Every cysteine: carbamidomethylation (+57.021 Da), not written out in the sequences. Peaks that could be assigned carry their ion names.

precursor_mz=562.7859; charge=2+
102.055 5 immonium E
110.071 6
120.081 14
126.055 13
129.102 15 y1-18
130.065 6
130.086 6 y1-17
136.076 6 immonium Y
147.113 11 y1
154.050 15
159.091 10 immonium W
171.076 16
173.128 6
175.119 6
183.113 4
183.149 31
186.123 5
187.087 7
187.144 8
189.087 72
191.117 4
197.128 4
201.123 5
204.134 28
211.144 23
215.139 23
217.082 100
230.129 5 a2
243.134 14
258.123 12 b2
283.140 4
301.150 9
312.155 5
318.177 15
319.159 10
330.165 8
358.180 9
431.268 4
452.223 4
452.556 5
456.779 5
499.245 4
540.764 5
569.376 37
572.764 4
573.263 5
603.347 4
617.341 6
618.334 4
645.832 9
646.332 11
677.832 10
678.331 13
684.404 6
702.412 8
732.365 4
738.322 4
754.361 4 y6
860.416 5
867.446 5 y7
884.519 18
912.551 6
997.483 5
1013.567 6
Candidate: AWILDEYSK
Confidence in the match: weak, 55%
Observed mass: 1123.557 Da

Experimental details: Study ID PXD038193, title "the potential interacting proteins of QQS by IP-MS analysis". The material is from Arabidopsis thaliana. The sample: material: anthers; time: flower stage 12-15; genotype: wild type; extract: anti-FLAG immunoprecipitation. Enzyme used for proteolysis: trypsin. Which instrument and fragmentation? LTQ and HCD.